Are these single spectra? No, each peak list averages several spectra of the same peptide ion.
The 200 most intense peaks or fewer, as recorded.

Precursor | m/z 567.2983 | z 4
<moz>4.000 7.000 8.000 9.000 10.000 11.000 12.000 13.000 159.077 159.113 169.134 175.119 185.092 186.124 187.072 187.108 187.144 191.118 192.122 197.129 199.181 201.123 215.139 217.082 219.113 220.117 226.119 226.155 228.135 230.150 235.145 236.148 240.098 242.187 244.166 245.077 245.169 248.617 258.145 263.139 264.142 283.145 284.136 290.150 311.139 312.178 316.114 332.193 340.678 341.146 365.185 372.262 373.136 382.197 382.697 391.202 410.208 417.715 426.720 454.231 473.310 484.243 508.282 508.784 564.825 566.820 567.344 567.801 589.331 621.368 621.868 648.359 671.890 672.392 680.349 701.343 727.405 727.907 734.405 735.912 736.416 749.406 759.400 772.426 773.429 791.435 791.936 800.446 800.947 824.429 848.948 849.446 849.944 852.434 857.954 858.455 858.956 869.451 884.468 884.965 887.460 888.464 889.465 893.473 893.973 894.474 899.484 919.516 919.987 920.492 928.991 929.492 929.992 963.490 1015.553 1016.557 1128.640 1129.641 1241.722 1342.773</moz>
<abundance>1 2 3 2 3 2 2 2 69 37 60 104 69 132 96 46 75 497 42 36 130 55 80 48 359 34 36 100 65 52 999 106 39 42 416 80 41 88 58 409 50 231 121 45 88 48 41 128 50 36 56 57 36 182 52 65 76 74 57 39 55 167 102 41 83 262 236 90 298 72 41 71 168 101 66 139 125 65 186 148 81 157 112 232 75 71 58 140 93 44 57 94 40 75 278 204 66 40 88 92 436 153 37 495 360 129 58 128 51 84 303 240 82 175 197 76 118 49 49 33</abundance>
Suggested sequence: VYFAADEQTLLKN[Deamidated]GNQTKPK, 98%
PTMs: deamidation on N13
Share of listed intensity explained: 70%
Backbone bonds with an ion: 15 of 19
Taxon: Escherichia coli
Fragment ions:
159.077	int. AD-CO
187.072	int. AD
187.144	int. TL-CO
191.118	int. FA-CO
192.122	int. FA-CO isotope
197.129	int. TL-H2O
215.139	int. TL
217.082	int. DE-CO
219.113	int. FA
220.117	int. FA isotope
226.155	y2-H2O
230.150	int. TK
235.145	a2
236.148	a2 isotope
242.187	int. LK
244.166	y2
245.077	int. DE
245.169	y2 isotope
263.139	b2
264.142	b2 isotope
283.145	int. YF-CO
290.150	int. FAA
311.139	int. YF
316.114	int. ADE
372.262	y3
373.136	int. DEQ
410.208	b3
473.310	y4
508.282	y9++
508.784	y9++ isotope
564.825	y10++
621.368	y11++
621.868	y11++ isotope
671.890	y12++
672.392	y12++ isotope
727.405	y13-NH3++
727.907	y13-NH3++ isotope
735.912	y13++
736.416	y13++ isotope
772.426	y7
773.429	y7 isotope
791.435	y14-H2O++
791.936	y14-H2O++ isotope
800.446	y14++
800.947	y14++ isotope
848.948	y15-H2O++
849.446	y15-NH3++
849.944	y15-NH3++ isotope
857.954	y15++
858.455	y15++ isotope
858.956	y15++ 2nd isotope
869.451	y8-H2O
884.468	y16-H2O++
884.965	y16-H2O++ isotope
887.460	y8
888.464	y8 isotope
889.465	y8 2nd isotope
893.473	y16++
893.973	y16++ isotope
894.474	y16++ 2nd isotope
919.987	y17-H2O++
920.492	y17-H2O++ isotope
928.991	y17++
929.492	y17++ isotope
929.992	y17++ 2nd isotope
1015.553	y9
1016.557	y9 isotope
1128.640	y10
1129.641	y10 isotope
1241.722	y11
1342.773	y12

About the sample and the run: Sample species: Escherichia coli. For these spectra the fragmentation method was HCD.